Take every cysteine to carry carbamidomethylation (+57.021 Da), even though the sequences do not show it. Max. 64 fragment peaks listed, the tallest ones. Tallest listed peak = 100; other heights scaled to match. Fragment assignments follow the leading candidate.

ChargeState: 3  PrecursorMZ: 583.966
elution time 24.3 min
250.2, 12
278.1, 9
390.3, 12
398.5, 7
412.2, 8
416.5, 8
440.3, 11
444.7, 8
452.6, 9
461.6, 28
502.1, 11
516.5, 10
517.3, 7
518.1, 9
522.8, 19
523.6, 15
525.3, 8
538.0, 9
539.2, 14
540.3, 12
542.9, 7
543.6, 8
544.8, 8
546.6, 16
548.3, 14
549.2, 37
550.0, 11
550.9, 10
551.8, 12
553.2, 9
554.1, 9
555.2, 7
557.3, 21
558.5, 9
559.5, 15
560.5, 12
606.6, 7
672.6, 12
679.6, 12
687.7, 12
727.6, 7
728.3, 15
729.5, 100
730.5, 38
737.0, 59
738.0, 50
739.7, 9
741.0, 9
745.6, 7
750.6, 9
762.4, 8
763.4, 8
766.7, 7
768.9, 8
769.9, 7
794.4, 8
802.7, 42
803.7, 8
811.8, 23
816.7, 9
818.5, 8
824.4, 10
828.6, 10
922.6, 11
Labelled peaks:
  412.2 y3 +HKK
  559.5 y4 +F
  672.6 y5 +L
  729.5 y6 +G
  828.6 y7 +V
  551.8 y9^2+ +NC
  679.6 y11^2+ +RV
  737.0 y12^2+ +D
  818.5 y13^2+ +Y
  278.1 b2 +NY
  549.2 b4 +DR
  762.4 b6 +VN
  922.6 b7 +C
  802.7 b13^2+
  745.6 b6-NH3
  250.2 a2
  550.0 b4 iso1
  730.5 y6 iso1
Best hit: NYDRVNCVGLFHKK
P(correct): 99%
Modified residues: only the fixed ones; Formula: C77H120N24O21S; Explained intensity: 44%; Bond coverage: 12 of 13; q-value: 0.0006; Measured neutral mass: 1748.876 Da; Order not shown by the fragments: H12-K13

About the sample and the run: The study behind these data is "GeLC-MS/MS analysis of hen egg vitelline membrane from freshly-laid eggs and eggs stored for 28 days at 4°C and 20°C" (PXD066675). The analysed material came from Gallus gallus. Sample details: strain: Lohmann Tradition laying hens; material: egg vitelline membrane; time: 0 days (freshly laid); treatment: none (freshly laid). Proteolysis was carried out with trypsin. Which instrument? LTQ Orbitrap Velos. The fragment scans are low resolution (about ±0.5 m/z).